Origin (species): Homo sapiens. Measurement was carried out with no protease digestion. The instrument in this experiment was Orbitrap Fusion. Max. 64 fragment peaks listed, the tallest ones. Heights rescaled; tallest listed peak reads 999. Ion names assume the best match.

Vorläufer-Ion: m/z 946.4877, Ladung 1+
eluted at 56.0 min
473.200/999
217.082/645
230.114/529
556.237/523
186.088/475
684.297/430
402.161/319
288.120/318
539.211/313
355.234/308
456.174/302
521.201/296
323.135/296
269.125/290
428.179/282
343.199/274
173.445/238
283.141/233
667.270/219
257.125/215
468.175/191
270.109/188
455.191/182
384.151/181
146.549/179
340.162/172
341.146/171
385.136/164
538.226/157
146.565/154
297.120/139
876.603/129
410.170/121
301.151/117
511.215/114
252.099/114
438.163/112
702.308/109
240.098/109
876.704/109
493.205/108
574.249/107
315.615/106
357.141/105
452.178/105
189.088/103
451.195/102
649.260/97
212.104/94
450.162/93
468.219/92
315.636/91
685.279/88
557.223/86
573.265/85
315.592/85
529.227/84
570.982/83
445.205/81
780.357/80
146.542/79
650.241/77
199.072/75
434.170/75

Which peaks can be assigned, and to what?
217.082 = b2, 288.120 = b3, 402.161 = b4, 473.200 = b5, 574.249 = b6, 702.308 = b7, 355.234 = y3-H2O, 384.151 = b4-H2O, 385.136 = b4-NH3, 455.191 = b5-H2O, 456.174 = b5-NH3, 556.237 = b6-H2O, 557.223 = b6-NH3, 684.297 = b7-H2O, 685.279 = b7-NH3, 189.088 = a2, 445.205 = a5, 257.125 = internal ANA, 283.141 = internal ATQ-H2O, 301.151 = internal ATQ, 343.199 = internal TQL

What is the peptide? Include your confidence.
SEANATQLL, probability 99%